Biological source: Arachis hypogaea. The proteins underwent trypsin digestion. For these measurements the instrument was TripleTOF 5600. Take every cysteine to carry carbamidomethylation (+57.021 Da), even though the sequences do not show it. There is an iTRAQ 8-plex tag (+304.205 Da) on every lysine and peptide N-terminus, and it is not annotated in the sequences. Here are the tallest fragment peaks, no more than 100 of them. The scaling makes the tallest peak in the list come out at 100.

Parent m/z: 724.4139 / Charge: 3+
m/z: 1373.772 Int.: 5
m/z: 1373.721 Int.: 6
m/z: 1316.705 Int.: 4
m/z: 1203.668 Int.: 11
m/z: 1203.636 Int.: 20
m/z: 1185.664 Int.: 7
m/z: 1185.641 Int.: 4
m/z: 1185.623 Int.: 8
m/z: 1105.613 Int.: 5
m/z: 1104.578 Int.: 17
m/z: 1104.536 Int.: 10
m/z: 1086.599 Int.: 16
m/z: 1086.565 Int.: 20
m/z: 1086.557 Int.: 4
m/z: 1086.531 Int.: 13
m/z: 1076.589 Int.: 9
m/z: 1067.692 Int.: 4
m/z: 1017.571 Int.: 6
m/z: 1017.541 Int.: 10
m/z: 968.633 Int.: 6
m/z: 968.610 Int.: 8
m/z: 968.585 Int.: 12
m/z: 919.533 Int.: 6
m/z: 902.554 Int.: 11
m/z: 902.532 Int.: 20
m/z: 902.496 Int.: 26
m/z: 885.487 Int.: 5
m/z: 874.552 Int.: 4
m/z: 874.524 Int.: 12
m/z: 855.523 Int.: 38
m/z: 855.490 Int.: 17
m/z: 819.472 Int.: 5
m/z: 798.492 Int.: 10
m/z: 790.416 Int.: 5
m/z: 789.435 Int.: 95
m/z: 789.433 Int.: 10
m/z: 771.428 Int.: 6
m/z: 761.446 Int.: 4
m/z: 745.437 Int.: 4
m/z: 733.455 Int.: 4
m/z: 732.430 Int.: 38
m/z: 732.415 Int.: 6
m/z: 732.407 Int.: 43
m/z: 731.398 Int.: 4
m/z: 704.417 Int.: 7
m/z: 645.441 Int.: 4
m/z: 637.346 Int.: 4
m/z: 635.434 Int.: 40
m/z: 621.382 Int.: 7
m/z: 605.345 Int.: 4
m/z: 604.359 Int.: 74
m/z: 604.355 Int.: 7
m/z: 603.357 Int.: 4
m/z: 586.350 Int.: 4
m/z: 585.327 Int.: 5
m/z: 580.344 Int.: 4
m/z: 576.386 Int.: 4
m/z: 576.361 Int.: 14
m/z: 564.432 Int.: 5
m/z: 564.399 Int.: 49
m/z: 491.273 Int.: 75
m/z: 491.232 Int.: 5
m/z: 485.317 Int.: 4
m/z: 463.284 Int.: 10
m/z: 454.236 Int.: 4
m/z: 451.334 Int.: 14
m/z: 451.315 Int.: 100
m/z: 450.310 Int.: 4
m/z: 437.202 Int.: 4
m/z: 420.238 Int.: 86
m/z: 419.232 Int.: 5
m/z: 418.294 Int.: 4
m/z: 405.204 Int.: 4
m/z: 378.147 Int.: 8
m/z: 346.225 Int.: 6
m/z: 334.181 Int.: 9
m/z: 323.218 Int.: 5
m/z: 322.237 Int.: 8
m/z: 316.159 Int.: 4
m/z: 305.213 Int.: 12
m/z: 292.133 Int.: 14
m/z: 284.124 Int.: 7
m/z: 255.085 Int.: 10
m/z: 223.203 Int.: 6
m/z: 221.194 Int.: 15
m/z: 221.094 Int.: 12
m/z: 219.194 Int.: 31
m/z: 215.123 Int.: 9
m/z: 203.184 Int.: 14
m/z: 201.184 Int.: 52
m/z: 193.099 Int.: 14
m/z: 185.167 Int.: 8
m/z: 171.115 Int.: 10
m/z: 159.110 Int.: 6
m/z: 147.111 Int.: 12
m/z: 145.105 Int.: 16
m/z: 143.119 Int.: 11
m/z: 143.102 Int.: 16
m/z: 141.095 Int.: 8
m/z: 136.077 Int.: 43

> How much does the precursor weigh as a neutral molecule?
2170.220 Da = 3 × (m/z − 1.00728).

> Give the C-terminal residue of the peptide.
K (lysine).

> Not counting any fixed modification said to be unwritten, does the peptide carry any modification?
Yes - deamidation on N7.

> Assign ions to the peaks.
[(451.32, "y1"), (564.40, "y2"), (635.43, "y3"), (798.49, "y4"), (855.52, "y5"), (968.61, "y6"), (420.24, "b1"), (491.27, "b2"), (604.36, "b3"), (732.42, "b4"), (789.44, "b5"), (902.53, "b6"), (1017.54, "b7"), (1104.58, "b8"), (1203.64, "b9"), (586.35, "b3-H2O"), (771.43, "b5-H2O"), (885.49, "b6-NH3"), (1086.57, "b8-H2O"), (1185.64, "b9-H2O"), (463.28, "a2"), (576.36, "a3"), (704.42, "a4"), (761.45, "a5"), (874.52, "a6"), (1076.59, "a8"), (136.08, "imm(Y)"), (305.21, "intact tag")]

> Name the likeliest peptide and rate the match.
1) DALQGLN(+0.98)SVIGYAIK [0.99]

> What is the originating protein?
diaminopimelate decarboxylase (Ahy_B10g105507, A0A444X8L1), residues 114 to 128 (shared; other genes: 1).

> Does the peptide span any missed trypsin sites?
None were missed.

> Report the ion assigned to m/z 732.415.
Ion: b4. m/z: 732.415. Corresponds to the first 4 residues (DALQ), charge 1+.